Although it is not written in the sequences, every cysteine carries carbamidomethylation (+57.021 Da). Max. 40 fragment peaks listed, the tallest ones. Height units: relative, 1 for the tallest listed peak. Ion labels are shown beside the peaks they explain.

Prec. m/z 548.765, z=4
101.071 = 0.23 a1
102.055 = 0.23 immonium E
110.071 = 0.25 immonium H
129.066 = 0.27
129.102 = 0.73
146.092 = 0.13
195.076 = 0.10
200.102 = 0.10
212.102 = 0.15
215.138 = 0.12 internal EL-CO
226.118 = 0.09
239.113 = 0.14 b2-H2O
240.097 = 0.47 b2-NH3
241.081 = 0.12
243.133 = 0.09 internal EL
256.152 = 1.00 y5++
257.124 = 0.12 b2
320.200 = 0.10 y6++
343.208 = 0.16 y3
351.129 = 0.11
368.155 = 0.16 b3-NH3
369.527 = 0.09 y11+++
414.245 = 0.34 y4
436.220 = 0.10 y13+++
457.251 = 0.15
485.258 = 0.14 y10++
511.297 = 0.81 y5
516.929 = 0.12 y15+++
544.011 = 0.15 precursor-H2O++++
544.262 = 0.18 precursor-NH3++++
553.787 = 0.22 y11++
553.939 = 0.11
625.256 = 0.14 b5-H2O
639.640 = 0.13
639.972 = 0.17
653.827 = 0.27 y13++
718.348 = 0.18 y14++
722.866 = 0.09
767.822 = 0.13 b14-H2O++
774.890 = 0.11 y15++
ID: QQQEELEAEHGTGDKPAAPR selected as M+1 90%
Elemental formula: C90H143N29O35 | Explained intensity: 71% | Cleavages seen: 10 of 19 | Protein: Bystin (BYSL, Q13895)

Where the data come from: Organism of origin: Homo sapiens. The digesting enzyme was trypsin. Fragmentation was done with HCD.